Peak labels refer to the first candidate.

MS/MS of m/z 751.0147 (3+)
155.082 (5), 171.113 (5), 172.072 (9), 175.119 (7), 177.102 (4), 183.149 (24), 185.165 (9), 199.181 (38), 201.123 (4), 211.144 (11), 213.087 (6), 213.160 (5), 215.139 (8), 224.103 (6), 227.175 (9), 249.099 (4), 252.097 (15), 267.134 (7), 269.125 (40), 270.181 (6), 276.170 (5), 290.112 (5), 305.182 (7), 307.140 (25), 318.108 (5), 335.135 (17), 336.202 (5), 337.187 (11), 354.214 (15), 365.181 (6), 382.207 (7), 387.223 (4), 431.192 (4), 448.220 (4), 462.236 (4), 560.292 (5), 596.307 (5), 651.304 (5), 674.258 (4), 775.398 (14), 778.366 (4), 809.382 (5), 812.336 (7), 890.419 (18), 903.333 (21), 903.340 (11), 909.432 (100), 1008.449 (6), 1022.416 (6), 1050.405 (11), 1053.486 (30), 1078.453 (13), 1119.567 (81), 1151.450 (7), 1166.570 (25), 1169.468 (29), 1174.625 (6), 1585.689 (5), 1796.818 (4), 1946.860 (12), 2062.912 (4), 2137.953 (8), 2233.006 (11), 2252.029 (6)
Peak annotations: no assignments
Peptide: no confident match

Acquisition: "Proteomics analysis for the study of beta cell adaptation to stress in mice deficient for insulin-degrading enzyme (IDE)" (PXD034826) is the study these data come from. Source species: Mus musculus. The study asks how deficiency of insulin-degrading enzyme (IDE) affects protein homeostasis and the unfolded protein response in pancreatic beta cells. Islets from three IDE knockout and three wild-type non-obese diabetic (NOD) mice were compared by label-free proteomics, each sample injected three times. Conditions of this sample: strain: NOD; material: pancreatic islets. Protease used: trypsin. These spectra were measured on timsTOF. The software merged each recognised isotope cluster into one peak at charge 1.